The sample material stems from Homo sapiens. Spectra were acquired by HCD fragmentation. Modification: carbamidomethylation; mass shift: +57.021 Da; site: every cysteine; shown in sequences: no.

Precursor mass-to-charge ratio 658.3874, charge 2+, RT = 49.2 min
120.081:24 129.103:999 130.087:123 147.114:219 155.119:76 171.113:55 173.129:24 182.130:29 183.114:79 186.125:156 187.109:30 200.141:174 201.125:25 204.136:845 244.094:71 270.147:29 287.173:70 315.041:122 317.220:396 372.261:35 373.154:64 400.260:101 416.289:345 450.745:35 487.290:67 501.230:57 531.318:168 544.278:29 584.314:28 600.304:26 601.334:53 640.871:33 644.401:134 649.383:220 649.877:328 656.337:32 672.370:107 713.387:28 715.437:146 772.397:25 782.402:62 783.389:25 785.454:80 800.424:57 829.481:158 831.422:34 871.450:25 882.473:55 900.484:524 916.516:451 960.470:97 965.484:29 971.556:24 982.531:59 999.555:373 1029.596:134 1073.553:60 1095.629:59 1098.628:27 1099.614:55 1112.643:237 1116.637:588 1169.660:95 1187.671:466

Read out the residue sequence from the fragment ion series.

Neutral precursor mass: 1314.760 Da, from m/z 658.3874 at charge 2+.

Stepping through the y ions from the C-terminus, beginning from water plus a proton (19.018):
y1 147.114: +128.096 = K
y2 204.136: +57.022 = G
y3 317.220: +113.084 = L/I
y4 416.289: +99.069 = V
y5 531.318: +115.029 = D
y6 644.401: +113.083 = L/I
y7 715.437: +71.036 = A
y8 829.481: +114.044 = N
y9 916.516: +87.035 = S
y10 1029.596: +113.080 = L/I
y11 1116.637: +87.041 = S
y12 1187.671: +71.034 = A
Delta mass, final y ion to intact peptide (MH+): 128.10 = K

From a start of one proton (1.007), the b ions read from the N-terminal end:
b2 200.141: +199.134 = a gap that fits A + K (order open)
b3 287.173: +87.032 = S
b4 400.260: +113.087 = L/I
b5 487.290: +87.030 = S
b6 601.334: +114.044 = N
b7 672.370: +71.036 = A
b8 785.454: +113.084 = L/I
b9 900.484: +115.030 = D
b10 999.555: +99.071 = V
b11 1112.643: +113.088 = L/I
b12 1169.660: +57.017 = G
The last b ion falls 128.10 short of MH+ minus water, which corresponds to K

The spectrum matches KASLSNALDVLGK, whose calculated mass is 1314.751 Da. Note that the steps do not separate L from I.

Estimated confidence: firm
Assigned peaks:
147.114 → y(1)+
204.136 → y(2)+
317.220 → y(3)+
416.289 → y(4)+
531.318 → y(5)+
644.401 → y(6)+
715.437 → y(7)+
829.481 → y(8)+
916.516 → y(9)+
1029.596 → y(10)+
1116.637 → y(11)+
1187.671 → y(12)+
200.141 → b(2)+
287.173 → b(3)+
400.260 → b(4)+
487.290 → b(5)+
601.334 → b(6)+
672.370 → b(7)+
785.454 → b(8)+
900.484 → b(9)+
450.745 → b(9)++
999.555 → b(10)+
1112.643 → b(11)+
1169.660 → b(12)+
129.103 → y(1)-H2O+
130.087 → y(1)-NH3+
186.125 → y(2)-H2O+
187.109 → y(2)-NH3+
1098.628 → y(11)-H2O+
1099.614 → y(11)-NH3+
182.130 → b(2)-H2O+
183.114 → b(2)-NH3+
270.147 → b(3)-NH3+
584.314 → b(6)-NH3+
882.473 → b(9)-H2O+
982.531 → b(10)-NH3+
372.261 → a(4)+
971.556 → a(10)+
649.383 → precursor-H2O++
649.877 → precursor-NH3++
171.113 → internal-LG
173.129 → internal-SL-CO
201.125 → internal-SL